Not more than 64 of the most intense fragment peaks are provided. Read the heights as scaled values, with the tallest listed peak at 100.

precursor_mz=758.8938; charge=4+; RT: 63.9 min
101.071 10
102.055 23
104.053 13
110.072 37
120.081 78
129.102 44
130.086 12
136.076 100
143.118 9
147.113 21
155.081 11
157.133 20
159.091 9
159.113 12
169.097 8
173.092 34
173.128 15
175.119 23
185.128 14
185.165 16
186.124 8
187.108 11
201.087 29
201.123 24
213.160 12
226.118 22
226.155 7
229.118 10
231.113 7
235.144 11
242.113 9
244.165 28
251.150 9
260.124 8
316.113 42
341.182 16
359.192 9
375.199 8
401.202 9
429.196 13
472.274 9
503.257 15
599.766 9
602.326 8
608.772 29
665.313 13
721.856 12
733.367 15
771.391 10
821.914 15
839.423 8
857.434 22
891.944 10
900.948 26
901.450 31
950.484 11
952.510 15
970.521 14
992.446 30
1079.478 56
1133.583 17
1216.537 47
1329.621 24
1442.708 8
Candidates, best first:
1. AEDLVGK[+57.0215]SLYVSATVILHSGSDMVQAER (70%)
Neutral mass: 3031.546 Da
Explained peaks:
immonium Q	101.071
immonium E	102.055
immonium M	104.053
immonium H	110.072
immonium Y	136.076
internal VS-CO	159.113
internal VS-H2O	169.097
a2	173.092
internal SL-CO	173.128
y1	175.119
internal LV-CO	185.165
internal VS	187.108
b2	201.087
internal SL	201.123
internal LV	213.160
internal DL	229.118
internal SAT-H2O	242.113
internal LH	251.150
internal SAT	260.124
b3	316.113
internal VSAT	359.192
y3	375.199
a4	401.202
b4	429.196
y4	503.257
y11-H2O++	599.766
y5	602.326
y11++	608.772
y12++	665.313
y13++	721.856
y6	733.367
y14++	771.391
y15++	821.914
b8-H2O	839.423
b8	857.434
y17-H2O++	891.944
y17++	900.948
y17++ iso1	901.450
y18++	950.484
b9-H2O	952.510
b9	970.521
y9	992.446
y10	1079.478
b10	1133.583
y11	1216.537
y12	1329.621
y13	1442.708

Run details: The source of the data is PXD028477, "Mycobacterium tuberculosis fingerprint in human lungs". The study's record names Homo sapiens and Mycobacterium tuberculosis H37Rv. Recorded for this sample: material: exhaled breath condensate; extract: total protein, trypsin digest. Peptides were generated by digestion with trypsin. Acquisition instrument: Q Exactive HF-X.